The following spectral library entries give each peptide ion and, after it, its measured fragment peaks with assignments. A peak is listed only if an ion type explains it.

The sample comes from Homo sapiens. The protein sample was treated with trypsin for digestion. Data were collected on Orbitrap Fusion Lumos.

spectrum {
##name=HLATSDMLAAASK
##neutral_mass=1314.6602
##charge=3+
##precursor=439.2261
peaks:
129.102, int 2995 y1-H2O; 130.086, int 1285 y1-NH3; 143.081, int 1162 int AA; 147.112, int 2482 y1; 157.133, int 1015 int LA-CO
185.128, int 949 int LA; 214.119, int 532 int AAA; 216.134, int 976 y2-H2O; 223.155, int 2288 a2; 234.145, int 5627 y2
251.150, int 4957 b2; 301.150, int 515 int AAAS; 304.177, int 1052 b3-H2O; 305.182, int 3022 y3; 322.187, int 1381 b3
376.219, int 4121 y4; 405.226, int 1014 b4-H2O; 429.245, int 615 y5-H2O; 447.257, int 9999 y5; 560.342, int 4557 y6
607.284, int 1578 b6-H2O; 625.296, int 9283 b6; 691.382, int 618 y7; 728.345, int 805 a7; 738.320, int 671 b7-H2O
756.337, int 4214 b7
}
Probability correct: 99%

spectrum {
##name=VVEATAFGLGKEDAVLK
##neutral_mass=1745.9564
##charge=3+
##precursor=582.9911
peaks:
145.097, int 1128 int AT-CO; 147.113, int 2099 y1; 171.149, int 9999 a2; 173.092, int 1606 int AT; 199.144, int 2734 b2
228.135, int 1525 int GLG; 260.197, int 2282 y2; 284.125, int 1115 int EAT-H2O; 302.136, int 740 int EAT; 515.296, int 626 y10(2+)
588.838, int 1003 y11(2+); 624.355, int 640 y12(2+); 674.881, int 1336 y13(2+); 710.401, int 2123 y14(2+); 765.909, int 1368 y15-H2O(2+)
766.421, int 1801 y15-NH3(2+); 774.924, int 4698 y15(2+); 824.467, int 1099 y16(2+); 859.494, int 2323 y8; 972.572, int 749 y9
1029.600, int 3429 y10; 1176.674, int 1857 y11; 1247.693, int 738 y12
}
Probability correct: 99%